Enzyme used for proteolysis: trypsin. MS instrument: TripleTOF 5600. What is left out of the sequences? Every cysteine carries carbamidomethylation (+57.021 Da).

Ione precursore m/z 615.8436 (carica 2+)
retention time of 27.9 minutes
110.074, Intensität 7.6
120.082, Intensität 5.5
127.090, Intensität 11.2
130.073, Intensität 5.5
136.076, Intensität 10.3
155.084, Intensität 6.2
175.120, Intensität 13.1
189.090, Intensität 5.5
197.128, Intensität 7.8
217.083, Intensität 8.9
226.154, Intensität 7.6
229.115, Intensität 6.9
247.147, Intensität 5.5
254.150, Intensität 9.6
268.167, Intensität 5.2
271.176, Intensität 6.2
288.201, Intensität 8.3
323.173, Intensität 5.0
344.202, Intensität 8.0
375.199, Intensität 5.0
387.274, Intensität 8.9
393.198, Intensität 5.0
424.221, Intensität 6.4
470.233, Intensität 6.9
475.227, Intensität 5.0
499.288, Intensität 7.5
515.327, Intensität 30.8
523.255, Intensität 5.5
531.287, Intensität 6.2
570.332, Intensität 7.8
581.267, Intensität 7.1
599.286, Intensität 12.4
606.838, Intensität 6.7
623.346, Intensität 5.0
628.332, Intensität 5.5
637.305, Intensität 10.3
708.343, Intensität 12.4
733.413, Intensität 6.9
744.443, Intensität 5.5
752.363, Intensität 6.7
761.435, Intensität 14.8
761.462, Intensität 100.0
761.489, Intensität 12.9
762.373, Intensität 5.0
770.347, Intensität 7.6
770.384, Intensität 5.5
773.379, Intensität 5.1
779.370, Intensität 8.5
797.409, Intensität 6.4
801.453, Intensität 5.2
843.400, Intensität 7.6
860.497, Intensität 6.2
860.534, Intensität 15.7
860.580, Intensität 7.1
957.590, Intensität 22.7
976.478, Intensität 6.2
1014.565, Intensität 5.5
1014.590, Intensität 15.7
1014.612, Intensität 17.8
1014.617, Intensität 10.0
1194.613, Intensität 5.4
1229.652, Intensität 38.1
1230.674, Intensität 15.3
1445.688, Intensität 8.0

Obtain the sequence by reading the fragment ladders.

The 2+ precursor ion, m/z 615.8436, has neutral mass 1229.673 Da.

y series from the C-terminal end, starting value H2O + H+ (19.018):
y1 175.120: +156.102 = R
y2 288.201: +113.081 = L/I
y3 387.274: +99.073 = V
y4 515.327: +128.053 = Q
y6 761.462: +246.135 = a gap, perhaps F + V
y7 860.534: +99.072 = V
y8 957.590: +97.056 = P
y9 1014.612: +57.022 = G
MH+ exceeds the last y ion by 216.07, corresponding to a gap, perhaps D + T, or E + S

b series, read from the N-terminus, starting from a proton (1.007):
b2 217.083: +216.076 = a gap, perhaps D + T, or E + S
b 470.233: +253.150 = a gap, perhaps P + R

Sequence with mass gaps: <216.076>GPV<246.135>QVLR. Mass does not tell L from I, so L stands for either.

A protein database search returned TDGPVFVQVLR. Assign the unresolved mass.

The gap of 216.076 is TD, calculated 216.075.
The gap of 246.135 is FV, calculated 246.137.
Its calculated mass is 1229.677 Da, and the precursor gives 1229.673.

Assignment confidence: near certain
Identified fragments:
- 120.082: imm. F
- 155.084: internal-GP
- 175.120: y(1)
- 189.090: a(2)
- 197.128: internal-PV
- 217.083: b(2)
- 247.147: internal-VF
- 254.150: internal-GPV
- 271.176: y(2)-NH3
- 288.201: y(2)
- 387.274: y(3)
- 470.233: b(5)
- 499.288: y(9)-NH3++
- 515.327: y(4)
- 599.286: b(6)-H2O
- 606.838: precursor-H2O++
- 744.443: y(6)-NH3
- 761.462: y(6)
- 860.534: y(7)
- 957.590: y(8)
- 1014.612: y(9)